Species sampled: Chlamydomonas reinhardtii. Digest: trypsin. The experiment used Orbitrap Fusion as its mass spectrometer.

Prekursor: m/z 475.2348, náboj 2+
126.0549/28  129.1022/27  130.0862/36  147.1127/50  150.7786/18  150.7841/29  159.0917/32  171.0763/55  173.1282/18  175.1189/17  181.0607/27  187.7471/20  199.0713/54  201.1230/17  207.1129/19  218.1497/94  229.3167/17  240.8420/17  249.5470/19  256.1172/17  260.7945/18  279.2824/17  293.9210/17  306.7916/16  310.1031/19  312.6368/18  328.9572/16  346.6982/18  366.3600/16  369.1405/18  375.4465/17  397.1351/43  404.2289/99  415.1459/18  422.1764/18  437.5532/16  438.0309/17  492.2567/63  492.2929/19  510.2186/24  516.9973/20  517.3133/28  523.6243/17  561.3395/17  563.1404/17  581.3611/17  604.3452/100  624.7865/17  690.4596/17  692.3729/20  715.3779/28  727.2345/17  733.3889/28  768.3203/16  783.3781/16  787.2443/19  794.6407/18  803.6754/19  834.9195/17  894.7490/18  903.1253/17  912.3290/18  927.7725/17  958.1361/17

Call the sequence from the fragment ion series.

Neutral precursor mass: 948.455 Da, from m/z 475.2348 at charge 2+.

We read the y series from the C-terminus, starting from water plus a proton (19.018):
y1 147.1127: +128.0949 = K
y2 218.1497: +71.0370 = A
y3 404.2289: +186.0792 = W
y4 517.3133: +113.0844 = L/I
y5 604.3452: +87.0319 = S
y6 733.3889: +129.0437 = E
End of the y ladder to MH+: 216.07 = maybe C + L/I, or D + T, or E + S; order not shown

Reading, N- to C-terminus: {216.07}ESLWAK (unresolved stretches are given as masses). Mass does not tell L from I, so L stands for either.

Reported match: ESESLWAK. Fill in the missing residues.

216.07: ES, 216.075 by calculation
Total: 948.455 Da calculated, 948.455 Da from the precursor.

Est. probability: 0.99
Annotation: [(129.1022, "y1-H2O+"), (130.0862, "y1-NH3+"), (147.1127, "y1+"), (159.0917, "Imm-W"), (199.0713, "b2-H2O+"), (201.1230, "y2-NH3+"), (218.1497, "y2+"), (404.2289, "y3+"), (415.1459, "b4-H2O+"), (517.3133, "y4+"), (604.3452, "y5+"), (715.3779, "y6-H2O+"), (733.3889, "y6+")]